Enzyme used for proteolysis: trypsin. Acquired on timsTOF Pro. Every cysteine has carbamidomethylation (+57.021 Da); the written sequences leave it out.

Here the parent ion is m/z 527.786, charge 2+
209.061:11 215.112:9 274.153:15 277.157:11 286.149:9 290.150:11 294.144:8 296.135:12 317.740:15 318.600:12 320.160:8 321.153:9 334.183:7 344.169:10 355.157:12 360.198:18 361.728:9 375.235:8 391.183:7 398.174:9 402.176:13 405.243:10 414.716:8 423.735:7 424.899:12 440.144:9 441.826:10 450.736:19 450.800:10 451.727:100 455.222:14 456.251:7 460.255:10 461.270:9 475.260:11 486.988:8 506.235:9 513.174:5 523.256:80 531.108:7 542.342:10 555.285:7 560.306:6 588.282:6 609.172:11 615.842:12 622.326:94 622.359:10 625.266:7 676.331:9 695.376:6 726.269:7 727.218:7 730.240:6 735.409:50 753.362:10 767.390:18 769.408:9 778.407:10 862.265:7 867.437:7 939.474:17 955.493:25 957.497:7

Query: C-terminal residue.
Residue: arginine (R).

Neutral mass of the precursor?
Result 1053.557 Da; calc: (m/z − 1.00728) × 2.

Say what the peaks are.
360.198 -> y(4), 523.256 -> y(5), 622.326 -> y(6), 735.409 -> y(7), 955.493 -> y(9), 320.160 -> b(3), 695.376 -> b(6), 215.112 -> y(2)-NH3, 506.235 -> y(5)-NH3

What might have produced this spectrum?
VGYLVYAGGR (confident)